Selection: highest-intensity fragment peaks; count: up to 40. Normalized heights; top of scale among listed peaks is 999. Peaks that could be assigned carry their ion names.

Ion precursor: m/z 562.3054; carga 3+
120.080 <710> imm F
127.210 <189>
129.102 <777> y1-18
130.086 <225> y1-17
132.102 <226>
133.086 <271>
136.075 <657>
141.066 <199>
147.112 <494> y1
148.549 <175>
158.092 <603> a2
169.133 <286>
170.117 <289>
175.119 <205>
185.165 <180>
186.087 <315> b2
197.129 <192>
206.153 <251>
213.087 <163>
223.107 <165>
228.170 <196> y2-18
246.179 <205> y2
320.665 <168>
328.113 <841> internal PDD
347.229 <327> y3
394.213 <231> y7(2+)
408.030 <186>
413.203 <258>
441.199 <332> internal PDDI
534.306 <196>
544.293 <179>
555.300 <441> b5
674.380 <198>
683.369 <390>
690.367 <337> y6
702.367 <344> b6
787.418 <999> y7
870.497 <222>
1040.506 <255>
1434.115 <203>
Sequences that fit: {"NANVRFPVPDDITVK": "99%"}
Modifications: none; Calculated mass: 1683.8944 Da; Error: -0.0 ppm; Explained intensity: 56%; Protein match: Class I hydrophobin 1 (rodA, P41746); Protein positions: 36-50; Measured neutral mass: 1683.894 Da; Specificity: one end was not made by the enzyme

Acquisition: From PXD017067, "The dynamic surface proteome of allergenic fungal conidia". Digestion was done with trypsin. Instrument for these spectra: Q Exactive.